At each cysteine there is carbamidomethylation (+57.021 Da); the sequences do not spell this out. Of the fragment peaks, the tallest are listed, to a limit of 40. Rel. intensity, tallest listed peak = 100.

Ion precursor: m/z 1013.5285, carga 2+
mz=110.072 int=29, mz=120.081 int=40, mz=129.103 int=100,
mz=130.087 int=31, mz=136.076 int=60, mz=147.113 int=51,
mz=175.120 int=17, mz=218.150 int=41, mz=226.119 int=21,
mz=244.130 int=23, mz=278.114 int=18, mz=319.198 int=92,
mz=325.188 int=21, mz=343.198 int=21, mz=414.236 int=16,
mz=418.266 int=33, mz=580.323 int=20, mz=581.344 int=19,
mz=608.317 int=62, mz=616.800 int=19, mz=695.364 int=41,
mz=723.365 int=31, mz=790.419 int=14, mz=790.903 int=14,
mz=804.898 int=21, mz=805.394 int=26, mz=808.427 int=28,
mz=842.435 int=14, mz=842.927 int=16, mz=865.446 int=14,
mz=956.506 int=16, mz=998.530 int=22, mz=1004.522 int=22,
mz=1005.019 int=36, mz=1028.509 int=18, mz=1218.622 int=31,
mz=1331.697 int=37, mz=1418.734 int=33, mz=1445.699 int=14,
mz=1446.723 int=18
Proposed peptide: DKVAGHSLGYGFVNYVTAK (prob. 99%)
Modifications: none
Chemical formula: C93H140N24O27
Calculated mass: 2025.0320 Da
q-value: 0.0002
Source protein: ELAV-like protein 1 (ELAVL1, Q15717)
Neutral mass: 2025.042 Da
Peak labels: 110.072: Imm-H | 120.081: Imm-F | 129.103: y1-H2O | 130.087: y1-NH3 | 136.076: Imm-Y | 147.113: y1 | 218.150: y2 | 226.119: b2-H2O | 244.130: b2 | 278.114: internal-NY | 319.198: y3 | 325.188: b3-H2O | 343.198: b3 | 414.236: b4 | 418.266: y4 | 580.323: a6 | 608.317: b6 | 616.800: b12²⁺ | 695.364: y6 | 723.365: b14²⁺ | 790.419: b8-H2O | 804.898: b15²⁺ | 805.394: b15²⁺ M+1 | 808.427: b8 | 842.435: y16²⁺ | 865.446: b9 | 998.530: y9 | 1004.522: prec-H2O²⁺ | 1005.019: prec-NH3²⁺ | 1028.509: b10 | 1218.622: y11 | 1418.734: y13 | 1445.699: b14

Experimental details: Species listed for the study: Escherichia coli and Homo sapiens. The sample: strain: HEK-293; material: cells; method: Q Exactive, data-dependent HCD, unlabeled. The protease here was trypsin. Fragmentation mode: HCD.